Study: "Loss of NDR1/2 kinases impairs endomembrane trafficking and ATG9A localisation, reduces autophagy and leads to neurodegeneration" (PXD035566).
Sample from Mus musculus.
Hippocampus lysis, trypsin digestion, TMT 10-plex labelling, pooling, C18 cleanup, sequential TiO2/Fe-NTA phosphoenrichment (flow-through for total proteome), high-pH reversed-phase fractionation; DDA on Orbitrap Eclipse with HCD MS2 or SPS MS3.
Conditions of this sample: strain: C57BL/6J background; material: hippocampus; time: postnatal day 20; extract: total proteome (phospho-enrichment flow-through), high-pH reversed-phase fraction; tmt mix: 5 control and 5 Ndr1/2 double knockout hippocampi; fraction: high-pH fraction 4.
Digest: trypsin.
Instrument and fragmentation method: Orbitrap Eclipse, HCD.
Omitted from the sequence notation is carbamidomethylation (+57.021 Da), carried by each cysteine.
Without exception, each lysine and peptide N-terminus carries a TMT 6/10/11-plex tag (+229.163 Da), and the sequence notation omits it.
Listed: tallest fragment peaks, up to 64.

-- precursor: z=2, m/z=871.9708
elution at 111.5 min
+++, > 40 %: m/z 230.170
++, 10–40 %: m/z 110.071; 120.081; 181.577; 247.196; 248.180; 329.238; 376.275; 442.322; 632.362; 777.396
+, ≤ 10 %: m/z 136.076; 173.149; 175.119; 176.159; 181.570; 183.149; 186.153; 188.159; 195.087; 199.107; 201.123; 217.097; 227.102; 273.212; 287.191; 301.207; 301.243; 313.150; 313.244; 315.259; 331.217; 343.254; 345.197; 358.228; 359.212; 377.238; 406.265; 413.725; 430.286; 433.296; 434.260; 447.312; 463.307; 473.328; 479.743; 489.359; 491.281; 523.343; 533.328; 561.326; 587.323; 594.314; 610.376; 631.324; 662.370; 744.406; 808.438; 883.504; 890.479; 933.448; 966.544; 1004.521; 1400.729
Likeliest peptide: GFVEDLNESFK - 0.99
Modified residues: only the fixed ones
Formula: C74[13C]8H125N15[15N]2O24
Precursor mass error: -1.3 ppm
Explained intensity: 38%
What each peak is:
* 120.081 = imm F
* 230.170 = whole tag
* 287.191 = b1
* 376.275 = y1
* 406.265 = a2
* 434.260 = b2
* 523.343 = y2
* 533.328 = b3
* 610.376 = y3
* 662.370 = b4
* 777.396 = b5
* 890.479 = b6
* 966.544 = y6
* 1004.521 = b7